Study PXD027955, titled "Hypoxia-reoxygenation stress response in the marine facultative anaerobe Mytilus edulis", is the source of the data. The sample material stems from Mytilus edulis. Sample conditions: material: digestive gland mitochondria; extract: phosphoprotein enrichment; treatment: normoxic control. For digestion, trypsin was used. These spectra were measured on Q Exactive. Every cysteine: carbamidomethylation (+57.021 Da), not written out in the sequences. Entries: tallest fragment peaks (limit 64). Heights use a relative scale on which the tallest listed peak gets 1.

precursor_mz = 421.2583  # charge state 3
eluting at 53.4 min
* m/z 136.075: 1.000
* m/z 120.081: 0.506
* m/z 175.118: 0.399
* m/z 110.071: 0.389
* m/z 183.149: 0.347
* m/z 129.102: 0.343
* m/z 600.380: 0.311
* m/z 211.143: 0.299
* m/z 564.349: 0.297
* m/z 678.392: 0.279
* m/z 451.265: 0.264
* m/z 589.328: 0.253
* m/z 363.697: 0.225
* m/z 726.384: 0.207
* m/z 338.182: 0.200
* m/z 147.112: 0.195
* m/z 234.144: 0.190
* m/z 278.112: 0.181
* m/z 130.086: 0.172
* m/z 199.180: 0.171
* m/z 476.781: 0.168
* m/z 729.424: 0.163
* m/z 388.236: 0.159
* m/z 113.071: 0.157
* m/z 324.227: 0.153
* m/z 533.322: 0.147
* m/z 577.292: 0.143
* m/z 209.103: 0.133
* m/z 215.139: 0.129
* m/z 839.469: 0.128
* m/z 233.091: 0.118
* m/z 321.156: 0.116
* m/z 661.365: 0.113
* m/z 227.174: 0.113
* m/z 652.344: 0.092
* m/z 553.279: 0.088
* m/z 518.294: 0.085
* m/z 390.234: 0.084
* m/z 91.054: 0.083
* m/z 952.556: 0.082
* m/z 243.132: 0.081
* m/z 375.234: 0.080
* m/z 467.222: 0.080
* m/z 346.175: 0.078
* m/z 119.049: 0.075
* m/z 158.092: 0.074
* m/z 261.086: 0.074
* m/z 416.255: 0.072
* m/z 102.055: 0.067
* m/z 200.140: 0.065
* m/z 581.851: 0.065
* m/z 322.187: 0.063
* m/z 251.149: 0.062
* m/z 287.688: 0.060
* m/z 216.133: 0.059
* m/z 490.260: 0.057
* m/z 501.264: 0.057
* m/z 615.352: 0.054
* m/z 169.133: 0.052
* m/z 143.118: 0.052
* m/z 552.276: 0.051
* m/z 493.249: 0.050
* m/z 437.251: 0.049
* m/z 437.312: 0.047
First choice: VPLLLHAQGVSK (0.99)
Calculated mass: 1260.7554 Da
Cleavages seen: 10 of 11
Measured neutral mass: 1260.753 Da
Assignments:
* m/z 136.075: 1.000 (n/a)
* m/z 120.081: 0.506 (n/a)
* m/z 175.118: 0.399 (n/a)
* m/z 110.071: 0.389 (immonium H)
* m/z 183.149: 0.347 (n/a)
* m/z 129.102: 0.343 (y(1)-H2O)
* m/z 600.380: 0.311 (n/a)
* m/z 211.143: 0.299 (n/a)
* m/z 564.349: 0.297 (n/a)
* m/z 678.392: 0.279 (n/a)
* m/z 451.265: 0.264 (n/a)
* m/z 589.328: 0.253 (y(6))
* m/z 363.697: 0.225 (y(7)^2)
* m/z 726.384: 0.207 (y(7))
* m/z 338.182: 0.200 (n/a)
* m/z 147.112: 0.195 (y(1))
* m/z 234.144: 0.190 (y(2))
* m/z 278.112: 0.181 (n/a)
* m/z 130.086: 0.172 (y(1)-NH3)
* m/z 199.180: 0.171 (n/a)
* m/z 476.781: 0.168 (y(9)^2)
* m/z 729.424: 0.163 (n/a)
* m/z 388.236: 0.159 (y(11)^3)
* m/z 113.071: 0.157 (n/a)
* m/z 324.227: 0.153 (internal PLL)
* m/z 533.322: 0.147 (y(10)^2)
* m/z 577.292: 0.143 (n/a)
* m/z 209.103: 0.133 (n/a)
* m/z 215.139: 0.129 (n/a)
* m/z 839.469: 0.128 (y(8))
* m/z 233.091: 0.118 (n/a)
* m/z 321.156: 0.116 (n/a)
* m/z 661.365: 0.113 (n/a)
* m/z 227.174: 0.113 (n/a)
* m/z 652.344: 0.092 (n/a)
* m/z 553.279: 0.088 (n/a)
* m/z 518.294: 0.085 (y(5))
* m/z 390.234: 0.084 (y(4))
* m/z 91.054: 0.083 (n/a)
* m/z 952.556: 0.082 (y(9))
* m/z 243.132: 0.081 (n/a)
* m/z 375.234: 0.080 (n/a)
* m/z 467.222: 0.080 (n/a)
* m/z 346.175: 0.078 (n/a)
* m/z 119.049: 0.075 (n/a)
* m/z 158.092: 0.074 (n/a)
* m/z 261.086: 0.074 (n/a)
* m/z 416.255: 0.072 (n/a)
* m/z 102.055: 0.067 (n/a)
* m/z 200.140: 0.065 (n/a)
* m/z 581.851: 0.065 (y(11)^2)
* m/z 322.187: 0.063 (internal LHA)
* m/z 251.149: 0.062 (n/a)
* m/z 287.688: 0.060 (n/a)
* m/z 216.133: 0.059 (y(2)-H2O)
* m/z 490.260: 0.057 (n/a)
* m/z 501.264: 0.057 (y(5)-NH3)
* m/z 615.352: 0.054 (n/a)
* m/z 169.133: 0.052 (a(2))
* m/z 143.118: 0.052 (n/a)
* m/z 552.276: 0.051 (n/a)
* m/z 493.249: 0.050 (n/a)
* m/z 437.251: 0.049 (n/a)
* m/z 437.312: 0.047 (internal PLLL)